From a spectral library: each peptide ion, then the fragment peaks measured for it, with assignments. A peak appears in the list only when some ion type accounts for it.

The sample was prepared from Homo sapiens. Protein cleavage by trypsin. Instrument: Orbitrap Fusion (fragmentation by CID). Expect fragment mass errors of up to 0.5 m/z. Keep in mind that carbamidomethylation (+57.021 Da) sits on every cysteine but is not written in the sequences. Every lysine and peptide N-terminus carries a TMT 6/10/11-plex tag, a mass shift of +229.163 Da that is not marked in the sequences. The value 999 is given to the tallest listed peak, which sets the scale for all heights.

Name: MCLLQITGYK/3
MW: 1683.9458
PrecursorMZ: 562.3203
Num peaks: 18
374.36 127 b4++
376.19 361 y1
405.83 110 y5++
494.75 371 b6++
526.29 158 y7++
536.36 174 b7-H2O++
539.35 503 y2
540.40 109 y2 iso1
545.38 999 b7++
556.32 459 parent-H2O+++
596.34 450 y3
597.52 168 y3 iso1
634.23 106 b3
655.31 449 b9++
697.43 203 y4
747.42 50 b4
875.50 235 b5
988.48 65 b6
Reliability: secure, 99%

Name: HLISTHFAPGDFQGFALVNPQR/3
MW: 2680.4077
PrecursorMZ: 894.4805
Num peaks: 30
400.21 213 y3
514.25 337 y4
533.48 220 b7++
568.94 723 b8++
613.32 290 y5
703.65 999 b11++
726.29 278 y6
773.33 464 y14++
776.97 298 b12++
797.36 375 y7
798.42 248 y7 iso1
840.90 486 b13++
869.23 228 b14++
882.25 363 y16++
918.60 201 b6
943.33 169 b15++
944.34 212 y8
978.66 614 b16++
1001.44 568 y9 or y18++
1035.20 509 b17++
1065.55 171 b7
1084.78 787 b18++
1129.66 264 y10
1136.61 747 b8
1137.66 518 b8 iso1
1141.46 385 b19++
1276.64 450 y11
1277.66 330 y11 iso1
1545.72 525 y14
1546.67 399 y14 iso1
Reliability: secure, 99%

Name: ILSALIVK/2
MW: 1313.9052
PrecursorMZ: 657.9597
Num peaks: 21
315.25 135 a1
343.19 324 b1
376.25 999 y1
377.21 73 y1 iso1
456.29 237 b2
475.33 977 y2
476.28 89 y2 iso1
543.36 208 b3
544.34 84 b3 iso1
588.41 544 y3
589.53 117 y3 iso1
596.38 106 b4-H2O
614.34 265 b4
701.52 277 y4
727.41 356 b5
728.38 87 b5 iso1
772.50 156 y5
840.53 450 b6
859.51 402 y6
939.57 261 b7
972.62 532 y7
Reliability: secure, 99%

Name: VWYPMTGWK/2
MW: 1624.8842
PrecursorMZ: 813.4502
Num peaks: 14
301.22 146 a1
329.11 268 b1
376.21 140 y1
515.29 357 b2
619.36 147 y3
650.34 204 a3
678.36 728 b3
775.41 349 b4
804.36 323 parent-H2O++
948.44 999 y6
949.59 155 y6 iso1
1111.52 394 y7
1250.49 107 b8
1297.61 621 y8
Reliability: secure, 98%